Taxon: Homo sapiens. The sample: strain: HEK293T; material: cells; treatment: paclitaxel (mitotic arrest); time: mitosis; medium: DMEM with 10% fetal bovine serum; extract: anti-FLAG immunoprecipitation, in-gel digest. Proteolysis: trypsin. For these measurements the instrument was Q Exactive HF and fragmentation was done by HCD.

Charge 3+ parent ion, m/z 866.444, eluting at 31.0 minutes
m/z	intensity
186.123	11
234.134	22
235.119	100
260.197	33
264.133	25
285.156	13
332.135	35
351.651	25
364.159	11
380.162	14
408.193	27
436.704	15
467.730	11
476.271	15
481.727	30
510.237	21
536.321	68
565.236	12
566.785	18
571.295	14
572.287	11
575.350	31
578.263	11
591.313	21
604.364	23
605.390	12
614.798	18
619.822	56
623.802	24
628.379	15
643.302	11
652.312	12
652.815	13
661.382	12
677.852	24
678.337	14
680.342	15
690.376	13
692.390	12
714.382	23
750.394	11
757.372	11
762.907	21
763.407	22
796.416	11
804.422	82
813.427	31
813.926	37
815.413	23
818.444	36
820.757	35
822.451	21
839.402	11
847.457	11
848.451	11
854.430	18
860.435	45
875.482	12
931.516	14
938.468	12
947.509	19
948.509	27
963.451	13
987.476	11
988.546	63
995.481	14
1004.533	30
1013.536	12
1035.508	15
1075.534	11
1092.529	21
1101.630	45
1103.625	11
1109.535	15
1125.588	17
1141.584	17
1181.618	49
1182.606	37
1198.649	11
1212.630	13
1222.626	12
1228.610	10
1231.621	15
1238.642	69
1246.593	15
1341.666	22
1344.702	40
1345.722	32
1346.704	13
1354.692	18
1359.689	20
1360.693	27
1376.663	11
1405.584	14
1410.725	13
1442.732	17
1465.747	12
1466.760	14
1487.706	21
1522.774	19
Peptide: HPDSHQLFIGNLPHEVDK[+57.0215]SELK
How sure: very low, 35%
Next best: HPDSHQLFIGNLPHEVD[+57.0215]KSELK [very low, 35%]
Localization is not certain.
Precursor neutral mass: 2596.310 Da
Peak assignments, taking the likeliest candidate:
260.197: y(2)
476.271: y(4)
661.382: y(5)
875.482: y(7)
1004.533: y(8)
1141.584: y(9)
571.295: y(9)++
1238.642: y(10)
619.822: y(10)++
1465.747: y(12)
1522.774: y(13)
818.444: y(14)++
948.509: y(16)++
820.757: y(21)+++
235.119: b(2)
351.651: b(6)++
408.193: b(7)++
481.727: b(8)++
1075.534: b(9)
566.785: b(10)++
1246.593: b(11)
623.802: b(11)++
1359.689: b(12)
680.342: b(12)++
332.135: b(3)-H2O
614.798: b(11)-H2O++
1341.666: b(12)-H2O
860.435: precursor-H2O+++
285.156: int IGN
364.159: int PHE
565.236: int PDSHQ
1360.693: b(12) iso1
1466.760: y(12) iso1